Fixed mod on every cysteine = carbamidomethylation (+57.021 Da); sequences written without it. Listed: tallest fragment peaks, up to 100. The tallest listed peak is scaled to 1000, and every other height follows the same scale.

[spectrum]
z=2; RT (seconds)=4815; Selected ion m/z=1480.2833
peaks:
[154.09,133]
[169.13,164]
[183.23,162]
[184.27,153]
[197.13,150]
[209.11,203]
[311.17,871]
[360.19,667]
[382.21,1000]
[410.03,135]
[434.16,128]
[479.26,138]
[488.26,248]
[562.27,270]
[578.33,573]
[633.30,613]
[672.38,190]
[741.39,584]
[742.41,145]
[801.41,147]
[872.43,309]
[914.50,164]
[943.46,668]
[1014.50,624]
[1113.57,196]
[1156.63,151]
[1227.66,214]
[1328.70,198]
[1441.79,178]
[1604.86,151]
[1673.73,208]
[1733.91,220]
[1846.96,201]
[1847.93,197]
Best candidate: [Delta:H(2)C(2)]-VGAGAPVYMAAVLEYLTAEILELAGNAAR (90%)
Modified residues: an acetaldehyde adduct on the N-terminus
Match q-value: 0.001
Matched peaks: y5 (488.26) | y7 +LA (672.38) | y8 +E (801.41) | y9 +L (914.50) | y11 +EI (1156.63) | y12 +A (1227.66) | y13 +T (1328.70) | y14 +L (1441.79) | y15 +Y (1604.86) | y16 +E (1733.91) | y17 +L (1846.96) | b4 (311.17) | b5 +A (382.21) | b6 +P (479.26) | b7 +V (578.33) | b8 +Y (741.39) | b9 +M (872.43) | b10 +A (943.46) | b11 +A (1014.50) | b12 +V (1113.57) | internal PV-CO (169.13) | internal PV (197.13) | internal PVY (360.19) | internal PVYMA (562.27) | internal PVYMAA (633.30)

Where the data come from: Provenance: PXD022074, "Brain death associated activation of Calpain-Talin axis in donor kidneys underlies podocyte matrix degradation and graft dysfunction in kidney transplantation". Organism(s): Homo sapiens. Sample details: run type: fraction series; material: kidney cortex biopsy, pooled; fraction: gel slice 22. Proteins were digested with trypsin. Instrument: Q Exactive HF.